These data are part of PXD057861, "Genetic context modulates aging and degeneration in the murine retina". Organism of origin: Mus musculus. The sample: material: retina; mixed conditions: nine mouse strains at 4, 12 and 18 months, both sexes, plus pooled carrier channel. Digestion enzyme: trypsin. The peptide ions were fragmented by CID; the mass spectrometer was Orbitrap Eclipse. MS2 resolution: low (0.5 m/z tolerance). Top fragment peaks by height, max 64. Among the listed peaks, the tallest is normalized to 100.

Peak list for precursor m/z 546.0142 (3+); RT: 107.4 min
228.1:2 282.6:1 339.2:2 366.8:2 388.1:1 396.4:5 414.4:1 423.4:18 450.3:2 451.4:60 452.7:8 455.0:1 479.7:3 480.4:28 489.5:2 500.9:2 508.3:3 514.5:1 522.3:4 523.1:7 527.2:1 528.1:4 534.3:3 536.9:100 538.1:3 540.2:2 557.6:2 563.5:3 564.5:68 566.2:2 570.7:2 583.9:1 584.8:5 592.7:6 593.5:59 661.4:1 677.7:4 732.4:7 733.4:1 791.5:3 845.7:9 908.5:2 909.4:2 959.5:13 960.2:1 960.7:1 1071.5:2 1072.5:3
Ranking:
1. [TMTpro]-LQDAINILK[TMTpro], probability 90%
Elemental formula: C62[13C]14H132N14[15N]4O20 | Bonds covered: 5 of 8 | Neutral mass: 1635.021 Da
Marked peaks:
b4 2+ 366.8
y4 2+ 396.4
b5 2+ 423.4
y1 451.4
b6 2+ 480.4
b7-H2O 2+ 528.1
b7 2+ 536.9
y2 564.5
b8 2+ 593.5
y3 677.7
b4 732.4
b4 13C 733.4
y4 791.5
b5 845.7
b6 959.5
b7 1072.5